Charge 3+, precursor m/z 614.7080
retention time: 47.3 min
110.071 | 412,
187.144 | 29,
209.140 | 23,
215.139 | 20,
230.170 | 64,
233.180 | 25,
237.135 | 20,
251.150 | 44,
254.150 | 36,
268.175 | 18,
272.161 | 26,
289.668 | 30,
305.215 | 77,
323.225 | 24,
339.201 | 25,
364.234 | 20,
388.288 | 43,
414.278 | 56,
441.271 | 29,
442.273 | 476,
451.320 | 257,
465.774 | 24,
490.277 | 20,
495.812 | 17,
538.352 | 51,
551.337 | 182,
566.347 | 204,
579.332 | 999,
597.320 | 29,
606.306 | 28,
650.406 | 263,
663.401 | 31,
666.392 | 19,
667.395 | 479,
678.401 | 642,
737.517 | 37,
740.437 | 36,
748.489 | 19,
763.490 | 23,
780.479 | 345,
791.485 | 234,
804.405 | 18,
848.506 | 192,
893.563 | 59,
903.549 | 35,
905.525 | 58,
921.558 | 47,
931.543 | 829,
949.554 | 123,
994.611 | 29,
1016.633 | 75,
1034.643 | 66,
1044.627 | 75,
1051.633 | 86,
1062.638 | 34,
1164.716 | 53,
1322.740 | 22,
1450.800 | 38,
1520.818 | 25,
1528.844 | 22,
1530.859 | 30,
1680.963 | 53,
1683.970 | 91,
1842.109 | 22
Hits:
#1 [TMTpro]-HHVLGTIITDK[TMTpro] [high]
Modifications: a TMTpro tag on the N-terminus and a TMTpro tag on K11 | Formula: C71[13C]14H142N18[15N]4O22 | Error: +0.1 ppm | Share of listed intensity explained: 85% | Bond coverage: 10 of 10 | Protein's organism: Rattus norvegicus | Neutral mass: 1841.102 Da | Residues the ladder does not order: none
Fragment annotation: 110.071 is imm H, 187.144 is internal TI-CO, 209.140 is internal HV-CO, 215.139 is internal TI, 237.135 is internal HV, 254.150 is internal LGT-H2O, 272.161 is internal LGT, 305.215 is intact tag, 414.278 is a1, 442.273 is b1, 451.320 is y1, 551.337 is a2, 566.347 is y2, 579.332 is b2, 650.406 is a3, 667.395 is y3, 678.401 is b3, 763.490 is a4, 780.479 is y4, 791.485 is b4, 848.506 is b5, 893.563 is y5, 921.558 is precursor++, 931.543 is b6-H2O, 949.554 is b6, 994.611 is y6, 1034.643 is a7, 1044.627 is b7-H2O, 1051.633 is y7, 1062.638 is b7, 1164.716 is y8, 1842.109 is precursor

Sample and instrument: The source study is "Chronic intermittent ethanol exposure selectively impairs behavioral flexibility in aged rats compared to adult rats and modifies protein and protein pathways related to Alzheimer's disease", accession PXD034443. Organism(s): Rattus norvegicus. Sample details: material: hippocampus; time: young adult (8 weeks old at start); tmt mix: ethanol gavage and water gavage rats; fraction: 11. Proteolysis was carried out with trypsin. Data were collected on Q Exactive HF.